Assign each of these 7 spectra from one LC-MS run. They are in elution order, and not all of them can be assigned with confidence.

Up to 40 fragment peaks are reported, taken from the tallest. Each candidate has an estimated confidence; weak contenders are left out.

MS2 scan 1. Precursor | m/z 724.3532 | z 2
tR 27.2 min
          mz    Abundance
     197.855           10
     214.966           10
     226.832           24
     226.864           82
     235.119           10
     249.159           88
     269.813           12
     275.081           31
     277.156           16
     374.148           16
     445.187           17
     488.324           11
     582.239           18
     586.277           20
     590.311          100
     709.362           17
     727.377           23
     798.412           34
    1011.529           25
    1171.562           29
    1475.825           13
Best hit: YIC[Carbamidomethyl]NVAHPASSTK
How sure: 90%
Lower-ranked matches: none found
Modifications: carbamidomethylation on C3
Molecular formula: C62H98N18O20S
Peptide ends: one end was not made by the enzyme
Labelled peaks: 235.119 internal-HP | 249.159 a_2 | 275.081 internal-C[Carbamidomethyl]N | 277.156 b_2 | 445.187 internal-C[Carbamidomethyl]NVA | 586.277 y_11(2+) | 590.311 y_6 | 709.362 y_7-H2O | 727.377 y_7 | 798.412 y_8 | 1011.529 y_10 | 1171.562 y_11

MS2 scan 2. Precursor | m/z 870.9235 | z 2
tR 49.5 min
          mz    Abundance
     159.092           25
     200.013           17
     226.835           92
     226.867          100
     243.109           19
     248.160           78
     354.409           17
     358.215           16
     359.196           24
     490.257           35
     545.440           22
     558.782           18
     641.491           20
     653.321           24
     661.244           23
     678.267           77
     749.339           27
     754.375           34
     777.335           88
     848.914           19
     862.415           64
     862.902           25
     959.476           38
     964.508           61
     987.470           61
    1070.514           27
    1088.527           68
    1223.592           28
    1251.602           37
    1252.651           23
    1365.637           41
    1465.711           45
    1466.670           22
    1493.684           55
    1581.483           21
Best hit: C[Carbamidomethyl]YTN[Ammonia-loss]RVPLTYGGQTK
How sure: 70%
Lower-ranked matches: none found
Labelled peaks: 243.109 internal-GGQ | 248.160 y_2 | 358.215 y_3-H2O | 359.196 y_3-NH3 | 490.257 y_5 | 653.321 y_6 | 661.244 b_5-NH3 | 678.267 b_5 | 749.339 a_6 | 754.375 y_7 | 777.335 b_6 | 862.415 prec-NH3(2+) | 959.476 a_8 | 964.508 y_9 | 987.470 b_8 | 1070.514 b_9-H2O | 1088.527 b_9 | 1223.592 a_10 | 1251.602 b_10 | 1365.637 b_12 | 1493.684 b_13

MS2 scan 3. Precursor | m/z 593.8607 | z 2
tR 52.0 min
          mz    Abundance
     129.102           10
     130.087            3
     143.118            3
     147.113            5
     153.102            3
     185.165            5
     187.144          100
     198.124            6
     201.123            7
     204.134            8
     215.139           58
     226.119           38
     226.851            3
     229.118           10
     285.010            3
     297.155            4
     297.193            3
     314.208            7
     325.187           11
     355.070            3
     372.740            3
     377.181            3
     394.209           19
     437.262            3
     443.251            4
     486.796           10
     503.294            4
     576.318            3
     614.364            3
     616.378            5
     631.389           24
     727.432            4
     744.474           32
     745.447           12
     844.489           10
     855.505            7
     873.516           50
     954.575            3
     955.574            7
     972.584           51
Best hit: TLVEIGRTLGK
How sure: 99%
Lower-ranked matches: none found
Modifications: none
Molecular formula: C52H95N15O16
Organism: Equus caballus
Peptide ends: one end was not made by the enzyme
Labelled peaks: 129.102 y_1-H2O | 130.087 y_1-NH3 | 147.113 y_1 | 187.144 a_2 | 201.123 internal-VE-CO | 204.134 y_2 | 215.139 b_2 | 229.118 internal-VE | 314.208 b_3 | 372.740 y_7(2+) | 437.262 y_8(2+) | 443.251 b_4 | 486.796 y_9(2+) | 614.364 y_6-NH3 | 631.389 y_6 | 744.474 y_7 | 855.505 y_8-H2O | 873.516 y_8 | 954.575 y_9-H2O | 972.584 y_9

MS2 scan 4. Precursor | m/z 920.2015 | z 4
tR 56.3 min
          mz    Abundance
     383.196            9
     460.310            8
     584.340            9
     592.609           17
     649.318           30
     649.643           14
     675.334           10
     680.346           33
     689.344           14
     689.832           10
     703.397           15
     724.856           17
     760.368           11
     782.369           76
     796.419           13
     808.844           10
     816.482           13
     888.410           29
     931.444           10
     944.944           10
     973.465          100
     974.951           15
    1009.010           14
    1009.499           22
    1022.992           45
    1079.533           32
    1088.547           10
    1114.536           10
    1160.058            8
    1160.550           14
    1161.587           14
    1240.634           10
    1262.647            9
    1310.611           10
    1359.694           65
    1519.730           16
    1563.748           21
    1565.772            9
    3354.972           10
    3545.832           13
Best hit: VERKAPDAGGC[Carbamidomethyl]VHADPDLGVLC[Carbamidomethyl]PTGC[Carbamidomethyl]QLQDTLVK with an M+1 precursor
How sure: 99%
Lower-ranked matches: none found
Modifications: carbamidomethylation on C11, carbamidomethylation on C22 and carbamidomethylation on C26
Molecular formula: C154H254N46O52S3
Organism: Equus caballus
Labelled peaks: 460.310 y_4 | 584.340 b_5 | 592.609 b_17(3+) | 649.318 b_19(3+) | 680.346 y_12(2+) | 689.344 b_13(2+) | 703.397 y_6 | 724.856 b_14(2+) | 760.368 y_13(2+) | 782.369 b_15(2+) | 796.419 b_7 | 816.482 y_7 | 888.410 b_17(2+) | 944.944 b_18(2+) | 973.465 b_19(2+) | 1009.010 y_18(2+) | 1022.992 b_20(2+) | 1079.533 b_21(2+) | 1161.587 y_10 | 1240.634 b_12 | 1262.647 y_11 | 1359.694 y_12 | 1519.730 y_13 | 1563.748 b_15

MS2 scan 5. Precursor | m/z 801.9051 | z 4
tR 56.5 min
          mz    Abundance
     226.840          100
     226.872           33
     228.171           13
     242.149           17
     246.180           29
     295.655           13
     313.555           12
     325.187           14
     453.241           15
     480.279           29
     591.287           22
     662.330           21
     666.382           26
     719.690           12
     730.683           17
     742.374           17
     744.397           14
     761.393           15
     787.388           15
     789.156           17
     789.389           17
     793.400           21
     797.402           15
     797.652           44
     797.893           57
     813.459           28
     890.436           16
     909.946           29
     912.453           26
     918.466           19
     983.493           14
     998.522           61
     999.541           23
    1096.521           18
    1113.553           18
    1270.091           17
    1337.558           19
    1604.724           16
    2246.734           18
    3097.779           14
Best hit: QLTQHAVEGDC[Carbamidomethyl]DVRLLKQN[Deamidated]GQFSVSFVK
How sure: 90%
Lower-ranked matches: none found
Modifications: carbamidomethylation on C11 and deamidation on N19
Molecular formula: C139H222N40O45S
Organism: Equus caballus
Labelled peaks: 228.171 y_2-H2O | 242.149 b_2 | 246.180 y_2 | 295.655 b_5-H2O(2+) | 325.187 b_3-H2O | 453.241 b_4-H2O | 480.279 y_4 | 591.287 b_5-NH3 | 662.330 b_6-NH3 | 666.382 y_6 | 761.393 b_7-NH3 | 797.402 prec-H2O(4+) | 797.652 prec-NH3(4+) | 813.459 y_7 | 890.436 b_8-NH3 | 909.946 b_16-NH3(2+) | 918.466 b_16(2+) | 998.522 y_9 | 1096.521 y_10-NH3 | 1113.553 y_10 | 1337.558 b_12-NH3

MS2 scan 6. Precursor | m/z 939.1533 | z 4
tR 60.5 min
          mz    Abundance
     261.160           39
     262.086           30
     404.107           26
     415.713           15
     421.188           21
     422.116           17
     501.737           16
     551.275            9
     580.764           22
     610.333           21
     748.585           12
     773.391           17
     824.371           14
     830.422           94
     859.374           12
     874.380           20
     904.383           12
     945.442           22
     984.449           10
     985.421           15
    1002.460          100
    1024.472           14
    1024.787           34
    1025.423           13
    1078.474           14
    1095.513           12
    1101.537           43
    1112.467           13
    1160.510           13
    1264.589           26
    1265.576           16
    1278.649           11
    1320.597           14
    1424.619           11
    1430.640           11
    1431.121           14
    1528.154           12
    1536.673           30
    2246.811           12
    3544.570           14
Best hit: FIC[Carbamidomethyl]TC[Carbamidomethyl]PDGFQGRLC[Carbamidomethyl]EIGSDDC[Carbamidomethyl]YVGDGYSYRGK with an M+1 precursor
How sure: 75%
Lower-ranked matches: FIC[Carbamidomethyl]TC[Carbamidomethyl]PDGFQ[Deamidated]GRLC[Carbamidomethyl]EIGSDDC[Carbamidomethyl]YVGDGYSYRGK 10%
Organism: Equus caballus
Labelled peaks, taking the likeliest candidate: 261.160 b_2 | 262.086 internal-C[Carbamidomethyl]T | 404.107 internal-C[Carbamidomethyl]TC[Carbamidomethyl]-H2O | 415.713 y_7(2+) | 421.188 b_3 | 422.116 internal-C[Carbamidomethyl]TC[Carbamidomethyl] | 501.737 y_9(2+) | 551.275 y_10(2+) | 610.333 y_5 | 773.391 y_6 | 830.422 y_7 | 945.442 y_8 | 984.449 y_9-H2O | 985.421 y_9-NH3 | 1002.460 y_9 | 1101.537 y_10 | 1264.589 y_11 | 1424.619 y_12

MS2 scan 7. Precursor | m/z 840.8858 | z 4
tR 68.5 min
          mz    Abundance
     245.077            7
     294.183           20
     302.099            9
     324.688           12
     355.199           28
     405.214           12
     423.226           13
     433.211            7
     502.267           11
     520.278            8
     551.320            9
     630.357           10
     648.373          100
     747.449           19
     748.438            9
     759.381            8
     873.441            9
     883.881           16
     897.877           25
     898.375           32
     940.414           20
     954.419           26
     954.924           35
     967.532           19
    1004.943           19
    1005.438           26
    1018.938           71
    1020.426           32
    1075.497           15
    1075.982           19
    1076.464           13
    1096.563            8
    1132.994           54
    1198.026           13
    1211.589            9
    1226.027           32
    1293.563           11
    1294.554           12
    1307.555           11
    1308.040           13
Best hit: C[Pyro-carbamidomethyl]C[Carbamidomethyl]TDSLAERRPC[Carbamidomethyl]FSALELDEGYVPKEFK
How sure: 35%
Lower-ranked matches: none found
Labelled peaks: 245.077 internal-DE | 294.183 y_2 | 302.099 internal-DEG | 324.688 y_5(2+) | 355.199 internal-PKE | 405.214 y_3-H2O | 423.226 y_3 | 502.267 internal-PKEF | 551.320 y_4 | 630.357 y_5-H2O | 648.373 y_5 | 747.449 y_6 | 897.877 b_15(2+) | 898.375 b_15(2+) 13C | 954.419 b_16(2+) | 954.924 b_16(2+) 13C | 967.532 y_8 | 1018.938 b_17(2+) | 1075.497 b_18(2+) | 1096.563 y_9 | 1132.994 b_19(2+) | 1211.589 y_10 | 1226.027 b_21(2+) | 1307.555 b_22(2+)

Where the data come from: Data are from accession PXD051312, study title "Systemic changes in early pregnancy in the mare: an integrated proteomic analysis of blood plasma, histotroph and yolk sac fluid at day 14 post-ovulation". The sample was prepared from Equus caballus. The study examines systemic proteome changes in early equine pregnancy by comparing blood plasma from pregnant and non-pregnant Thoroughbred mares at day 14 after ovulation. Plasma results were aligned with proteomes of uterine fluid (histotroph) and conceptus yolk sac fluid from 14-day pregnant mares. Sample details: health: non-pregnant; time: day 14 post-ovulation. Protease for the digest: trypsin. Fragmentation used: HCD.